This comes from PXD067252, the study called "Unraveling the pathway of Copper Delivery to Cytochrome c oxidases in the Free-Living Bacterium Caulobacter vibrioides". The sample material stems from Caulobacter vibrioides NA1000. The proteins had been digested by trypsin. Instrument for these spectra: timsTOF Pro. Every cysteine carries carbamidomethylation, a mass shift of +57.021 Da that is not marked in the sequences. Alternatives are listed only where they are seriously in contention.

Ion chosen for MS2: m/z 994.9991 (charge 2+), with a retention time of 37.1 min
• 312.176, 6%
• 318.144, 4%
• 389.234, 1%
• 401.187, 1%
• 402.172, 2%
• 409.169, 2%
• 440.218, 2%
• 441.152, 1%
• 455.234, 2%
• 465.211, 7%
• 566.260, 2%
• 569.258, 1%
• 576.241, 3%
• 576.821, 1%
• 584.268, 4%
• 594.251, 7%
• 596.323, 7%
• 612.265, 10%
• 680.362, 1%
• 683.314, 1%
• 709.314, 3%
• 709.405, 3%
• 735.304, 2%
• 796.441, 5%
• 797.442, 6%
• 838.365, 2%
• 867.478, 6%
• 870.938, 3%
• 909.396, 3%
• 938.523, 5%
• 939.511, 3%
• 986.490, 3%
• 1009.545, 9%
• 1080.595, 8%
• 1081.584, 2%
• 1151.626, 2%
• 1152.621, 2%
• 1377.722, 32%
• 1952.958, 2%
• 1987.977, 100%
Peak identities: y2 at 312.18; y5 at 596.32; y6 at 709.41; y7 at 796.44; y8 at 867.48; y9 at 938.52; y10 at 1009.55; y11 at 1080.60; y12 at 1151.63; y14 at 1377.72; y17^2 at 870.94; b5 at 612.27; b6 at 709.31; b7 at 838.37; b8 at 909.40; y14-H2O^2 at 680.36; b3-H2O at 318.14; b4-H2O at 465.21; b5-H2O at 594.25; a5 at 584.27; precursor-NH3^2 at 986.49; y12 M+1 at 1152.62
Peptide: FTSFEPEAAAAASLGQVHR
ID confidence: 99%
PTMs: none
Calculated mass: 1987.9752 Da
Error: +4.3 ppm
Matched intensity: 50%
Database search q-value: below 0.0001
Source protein: 2-polyprenylphenol 6-hydroxylase accessory protein ubiB (CCNA_03421, A0A0H3CD82)
Neutral mass: 1987.984 Da